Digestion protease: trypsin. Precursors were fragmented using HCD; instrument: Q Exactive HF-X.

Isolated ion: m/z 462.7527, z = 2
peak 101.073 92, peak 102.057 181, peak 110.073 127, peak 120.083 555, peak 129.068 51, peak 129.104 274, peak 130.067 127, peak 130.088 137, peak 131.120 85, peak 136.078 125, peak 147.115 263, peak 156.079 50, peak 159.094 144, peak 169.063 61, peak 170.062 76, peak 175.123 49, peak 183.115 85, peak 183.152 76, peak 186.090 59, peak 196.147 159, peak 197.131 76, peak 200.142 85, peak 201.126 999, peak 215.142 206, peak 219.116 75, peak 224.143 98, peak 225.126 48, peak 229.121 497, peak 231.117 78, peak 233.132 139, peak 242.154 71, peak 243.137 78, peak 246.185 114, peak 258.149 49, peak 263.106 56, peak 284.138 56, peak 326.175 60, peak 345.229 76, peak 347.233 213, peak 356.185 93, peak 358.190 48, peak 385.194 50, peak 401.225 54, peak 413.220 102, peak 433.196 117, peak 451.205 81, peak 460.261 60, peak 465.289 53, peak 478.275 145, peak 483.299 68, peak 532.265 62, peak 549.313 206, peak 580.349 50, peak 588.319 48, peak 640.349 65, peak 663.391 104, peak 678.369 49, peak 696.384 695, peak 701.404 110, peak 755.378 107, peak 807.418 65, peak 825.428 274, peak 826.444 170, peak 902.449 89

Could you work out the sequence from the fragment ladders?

The precursor's neutral mass is 923.491 Da, given m/z 462.7527 and charge 2+.

Here is the y series, read from the C-terminus and starting from water plus a proton (19.018):
y1 147.115: +128.097 = K
y2 246.185: +99.070 = V
y3 347.233: +101.048 = T
y4 478.275: +131.042 = M
y5 549.313: +71.038 = A
y6 696.384: +147.071 = F
y7 825.428: +129.044 = E
Gap between the last y ion and the whole peptide (MH+): 99.07 = V

For the matched peptide, VEFAMTVK, the calculated mass is 923.479 Da.

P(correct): 0.99
Interpreted peaks:
  147.115 y_1
  246.185 y_2
  347.233 y_3
  478.275 y_4
  549.313 y_5
  696.384 y_6
  825.428 y_7
  413.220 y_7++
  229.121 b_2
  129.104 y_1-H2O
  130.088 y_1-NH3
  460.261 y_4-H2O
  678.369 y_6-H2O
  807.418 y_7-H2O
  201.126 a_2
  219.116 int FA
  451.205 int FAMT
  102.057 immonium E
  120.083 immonium F